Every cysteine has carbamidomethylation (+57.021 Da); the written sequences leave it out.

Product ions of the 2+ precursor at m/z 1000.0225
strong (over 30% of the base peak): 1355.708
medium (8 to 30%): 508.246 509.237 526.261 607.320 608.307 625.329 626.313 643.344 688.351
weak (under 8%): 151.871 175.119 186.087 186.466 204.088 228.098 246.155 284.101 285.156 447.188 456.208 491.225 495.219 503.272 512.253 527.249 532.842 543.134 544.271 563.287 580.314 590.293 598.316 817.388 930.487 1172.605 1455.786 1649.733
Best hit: STGLNAVPSQILEGQWAAR isolated at M+1 (0.90)
Modified residues: none | Elemental formula: C87H140N26O28 | Monoisotopic mass: 1997.0330 Da | Explained intensity: 65% | Source protein: Integrin alpha-V (ITGAV, P06756) | Observed mass: 1998.030 Da (M+1 peak) | Stretches of unproven order: S1-A6, P8-I11, G14-Q15, W16-A17
Assignments: y1 (175.119); NA internal (186.087); b3-18 (228.098); y2 (246.155); GLN internal (285.156); b5-17 (456.208); y4 (503.272); b6-18 (526.261); b6-17 (527.249); b6 (544.271); b7-18 (625.329); b7-17 (626.313); b7 (643.344); y6 (688.351); y7 (817.388); y8 (930.487); y12 (1355.708)

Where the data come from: Sampled organism(s): Homo sapiens. The digestion used trypsin. The data were collected using HCD fragmentation.